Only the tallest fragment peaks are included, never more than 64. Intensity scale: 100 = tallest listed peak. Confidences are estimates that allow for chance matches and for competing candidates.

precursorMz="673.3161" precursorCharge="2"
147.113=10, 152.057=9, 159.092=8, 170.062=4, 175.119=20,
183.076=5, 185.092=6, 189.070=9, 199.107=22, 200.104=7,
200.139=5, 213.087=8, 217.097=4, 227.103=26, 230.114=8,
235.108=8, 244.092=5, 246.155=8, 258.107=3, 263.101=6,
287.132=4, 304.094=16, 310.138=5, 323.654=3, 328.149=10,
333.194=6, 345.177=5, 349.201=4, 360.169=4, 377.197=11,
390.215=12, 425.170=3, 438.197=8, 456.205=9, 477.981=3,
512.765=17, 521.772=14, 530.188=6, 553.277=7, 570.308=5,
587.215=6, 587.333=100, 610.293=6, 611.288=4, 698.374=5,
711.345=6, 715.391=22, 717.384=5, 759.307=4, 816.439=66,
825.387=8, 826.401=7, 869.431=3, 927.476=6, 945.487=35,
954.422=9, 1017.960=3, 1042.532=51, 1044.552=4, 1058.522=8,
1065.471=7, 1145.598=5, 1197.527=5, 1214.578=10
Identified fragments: 175.12 -> y1, 185.09 -> internal DP-CO, 189.07 -> b2, 199.11 -> internal PE-CO, 213.09 -> internal DP, 227.10 -> internal PE, 230.11 -> internal TQ, 246.16 -> y2, 304.09 -> b3, 310.14 -> internal PET-H2O, 328.15 -> internal PET, 360.17 -> y3-NH3, 377.20 -> y3, 512.77 -> y9-H2O++, 521.77 -> y9++, 530.19 -> b5, 570.31 -> y5-NH3, 587.33 -> y5, 698.37 -> y6-NH3, 715.39 -> y6, 759.31 -> b7, 816.44 -> y7, 927.48 -> y8-H2O, 945.49 -> y8, 1042.53 -> y9, 1214.58 -> y11
Match: MGDPETQPIMAR (confidence 99%)
Calculated mass: 1344.6166 Da; Bond coverage: 10 of 11; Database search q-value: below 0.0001; Precursor neutral mass: 1344.618 Da; Residues whose order the peaks leave open: P8-I9
Probable co-eluting peptide: FDQENTGYGWK/2 at m/z 672.80, with 147.11 -> y1, 263.10 -> b2, 333.19 -> y2, 390.22 -> y3, 553.28 -> y4, 711.35 -> y6, 825.39 -> y7

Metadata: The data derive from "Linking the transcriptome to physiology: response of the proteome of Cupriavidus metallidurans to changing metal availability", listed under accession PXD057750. Sample source (organism): Cupriavidus metallidurans CH34. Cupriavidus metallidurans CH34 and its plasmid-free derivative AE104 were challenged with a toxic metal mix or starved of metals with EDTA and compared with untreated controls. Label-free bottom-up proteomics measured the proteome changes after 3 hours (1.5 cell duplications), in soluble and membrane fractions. The sample: medium: Tris-buffered mineral salt medium with sodium gluconate. The peptides result from digestion with trypsin. Note that the data were acquired on Orbitrap Exploris 480 with HCD fragmentation.